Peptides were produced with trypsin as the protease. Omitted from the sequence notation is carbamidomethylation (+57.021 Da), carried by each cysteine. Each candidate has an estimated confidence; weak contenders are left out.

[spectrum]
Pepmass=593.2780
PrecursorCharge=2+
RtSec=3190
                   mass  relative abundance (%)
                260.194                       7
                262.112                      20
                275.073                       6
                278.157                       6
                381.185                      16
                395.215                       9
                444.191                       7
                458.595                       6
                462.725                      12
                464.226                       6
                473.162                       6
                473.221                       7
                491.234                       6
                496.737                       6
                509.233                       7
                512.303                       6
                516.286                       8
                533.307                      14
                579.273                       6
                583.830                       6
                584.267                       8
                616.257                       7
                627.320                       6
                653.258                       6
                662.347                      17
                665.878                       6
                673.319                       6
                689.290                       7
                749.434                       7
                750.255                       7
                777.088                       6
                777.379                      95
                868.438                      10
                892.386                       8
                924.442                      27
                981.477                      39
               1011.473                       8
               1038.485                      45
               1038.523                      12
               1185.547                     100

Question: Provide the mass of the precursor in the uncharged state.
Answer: 1184.541 Da, obtained as 2 × (m/z − 1.00728).

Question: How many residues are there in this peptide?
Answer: Number of residues: 10.

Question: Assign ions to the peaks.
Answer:
260.194: y2 +LK
533.307: y4 +CL
662.347: y5 +E
777.379: y6 +D
924.442: y7 +F
462.725: y7^2
981.477: y8 +G
491.234: y8^2
1038.485: y9 +G
262.112: b3 +FGG
653.258: b6 +FDE
516.286: y4-NH3
584.267: p-H2O^2
1185.547: p

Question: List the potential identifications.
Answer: FGGFDECLLK
Confidence: almost certain, 99%